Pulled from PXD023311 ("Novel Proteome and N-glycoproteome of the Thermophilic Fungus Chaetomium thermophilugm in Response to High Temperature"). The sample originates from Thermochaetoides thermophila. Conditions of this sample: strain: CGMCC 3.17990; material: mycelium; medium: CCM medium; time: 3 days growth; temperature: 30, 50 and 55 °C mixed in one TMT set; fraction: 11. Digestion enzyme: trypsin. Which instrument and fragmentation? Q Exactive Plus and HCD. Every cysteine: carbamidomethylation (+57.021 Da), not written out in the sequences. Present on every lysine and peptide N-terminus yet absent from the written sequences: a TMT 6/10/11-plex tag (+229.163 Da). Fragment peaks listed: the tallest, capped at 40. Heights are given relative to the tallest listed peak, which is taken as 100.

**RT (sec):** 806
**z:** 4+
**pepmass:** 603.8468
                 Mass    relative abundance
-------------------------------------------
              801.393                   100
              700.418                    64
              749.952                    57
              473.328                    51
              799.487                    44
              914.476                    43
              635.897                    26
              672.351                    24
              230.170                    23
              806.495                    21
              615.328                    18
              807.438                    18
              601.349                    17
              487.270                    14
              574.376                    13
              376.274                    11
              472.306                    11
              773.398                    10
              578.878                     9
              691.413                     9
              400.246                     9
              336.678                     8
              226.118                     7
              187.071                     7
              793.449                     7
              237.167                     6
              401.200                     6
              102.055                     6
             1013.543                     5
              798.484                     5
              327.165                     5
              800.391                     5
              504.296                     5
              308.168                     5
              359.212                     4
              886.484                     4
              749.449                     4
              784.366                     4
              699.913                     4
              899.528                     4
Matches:
* EQQGEIVENKPQTPK - very high
Formula: C97[13C]12H181N24[15N]3O33
Calculated monoisotopic mass: 2411.3629 Da
Cleavages seen: 13 of 14
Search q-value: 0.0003
Protein: Transmembrane protein (CTHT_0012080, G0S123)
Stretches of unproven order: P11-Q12
Assigned peaks: 102.055 imm(E), 187.071 int. GE, 226.118 int. PQ, 230.170 intact tag, 237.167 y2 2+, 327.165 int. PQT, 359.212 b1, 376.274 y1, 400.246 y5 2+, 472.306 int. NK, 473.328 y2, 487.270 b2, 574.376 y3, 578.878 y6 2+, 601.349 int. ENK, 615.328 b3, 635.897 y7 2+, 672.351 b4, 691.413 y8-H2O 2+, 700.418 y8 2+, 749.952 y9 2+, 773.398 a5, 784.366 b5-NH3, 799.487 y5, 801.393 b5, 806.495 y10 2+, 886.484 a6, 899.528 y12 2+, 914.476 b6, 1013.543 b7